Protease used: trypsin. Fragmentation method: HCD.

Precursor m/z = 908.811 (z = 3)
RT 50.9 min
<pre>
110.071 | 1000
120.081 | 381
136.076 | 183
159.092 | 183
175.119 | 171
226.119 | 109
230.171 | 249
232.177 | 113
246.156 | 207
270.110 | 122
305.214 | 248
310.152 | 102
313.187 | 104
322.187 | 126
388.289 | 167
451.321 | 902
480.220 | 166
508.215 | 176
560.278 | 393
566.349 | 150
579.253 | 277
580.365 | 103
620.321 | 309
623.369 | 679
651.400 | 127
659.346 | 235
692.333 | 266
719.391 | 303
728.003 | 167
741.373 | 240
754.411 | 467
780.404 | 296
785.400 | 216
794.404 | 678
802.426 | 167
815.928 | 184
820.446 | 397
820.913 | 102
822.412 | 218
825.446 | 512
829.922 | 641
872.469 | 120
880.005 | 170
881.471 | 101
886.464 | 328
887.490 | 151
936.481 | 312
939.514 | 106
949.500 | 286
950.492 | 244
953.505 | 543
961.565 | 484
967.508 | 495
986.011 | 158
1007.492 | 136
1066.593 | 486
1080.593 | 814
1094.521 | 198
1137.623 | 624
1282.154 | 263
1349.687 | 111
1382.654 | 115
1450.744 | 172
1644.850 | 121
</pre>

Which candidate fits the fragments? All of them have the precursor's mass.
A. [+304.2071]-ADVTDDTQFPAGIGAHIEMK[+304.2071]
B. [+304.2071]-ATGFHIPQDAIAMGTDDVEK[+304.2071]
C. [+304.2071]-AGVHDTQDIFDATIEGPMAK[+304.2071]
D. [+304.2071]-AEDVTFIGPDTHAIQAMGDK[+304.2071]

Final answer: D, [+304.2071]-AEDVTFIGPDTHAIQAMGDK[+304.2071].

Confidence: 0.99
Interpreted peaks: 110.07 is imm H, 120.08 is imm F, 270.11 is int GPD, 305.21 is cleaved tag, 310.15 is int THA, 313.19 is int AIQ, 322.19 is int HAI, 451.32 is y1, 566.35 is y2, 620.32 is b3, 623.37 is y3, 719.39 is b4, 754.41 is y4, 785.40 is b12-H2O++, 794.40 is b12++, 802.43 is b5-H2O, 820.45 is b5, 820.91 is b13-H2O++, 825.45 is y5, 829.92 is b13++, 886.46 is b14++, 936.48 is y6-NH3, 939.51 is a6, 949.50 is b6-H2O, 950.49 is b15++, 953.51 is y6, 967.51 is b6, 986.01 is b16++, 1066.59 is y7, 1080.59 is b7, 1137.62 is b8, 1349.69 is b10, 1450.74 is b11, 1644.85 is y13